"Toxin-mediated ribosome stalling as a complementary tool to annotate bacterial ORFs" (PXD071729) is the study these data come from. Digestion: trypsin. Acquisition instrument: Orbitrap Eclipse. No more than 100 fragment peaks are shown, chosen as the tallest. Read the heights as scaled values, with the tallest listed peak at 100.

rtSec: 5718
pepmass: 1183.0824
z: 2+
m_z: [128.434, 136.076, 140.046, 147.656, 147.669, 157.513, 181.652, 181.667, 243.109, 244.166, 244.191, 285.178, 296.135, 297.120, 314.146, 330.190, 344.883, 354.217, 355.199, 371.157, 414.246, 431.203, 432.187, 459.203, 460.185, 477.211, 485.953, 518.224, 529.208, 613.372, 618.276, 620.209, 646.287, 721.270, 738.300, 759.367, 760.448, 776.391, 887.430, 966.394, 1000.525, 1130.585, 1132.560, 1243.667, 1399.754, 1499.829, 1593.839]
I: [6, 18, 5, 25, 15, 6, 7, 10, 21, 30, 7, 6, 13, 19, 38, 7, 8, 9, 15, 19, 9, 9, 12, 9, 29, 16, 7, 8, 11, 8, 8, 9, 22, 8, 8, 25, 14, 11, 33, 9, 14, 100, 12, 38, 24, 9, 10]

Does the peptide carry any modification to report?
Yes, as follows: carbamidomethylation on C5.

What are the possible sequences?
QNAYC[Carbamidomethyl]TEVGVLPGTDFQLQPK (near certain)

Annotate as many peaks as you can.
136.076 imm(Y) | 243.109 b2 | 244.166 y2 | 296.135 b3-18 | 297.120 b3-17 | 314.146 b3 | 355.199 y3-17 | 371.157 internal PGTD | 459.203 b4-18 | 460.185 b4-17 | 477.211 b4 | 518.224 internal PGTDF | 613.372 y5 | 620.209 b5-17 | 646.287 internal PGTDFQ | 721.270 b6-17 | 738.300 b6 | 760.448 y6 | 966.394 b8 | 1130.585 y10 | 1243.667 y11 | 1399.754 y13

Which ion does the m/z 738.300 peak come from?
Peak at m/z 738.300, assigned b6: the first 6 residues (QNAYCT), charge 1+.

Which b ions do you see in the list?
b2, b3, b4, b6 and b8.

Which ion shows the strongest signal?
m/z 1130.585 corresponds to y10, i.e. the last 10 residues (PGTDFQLQPK), charge 1+.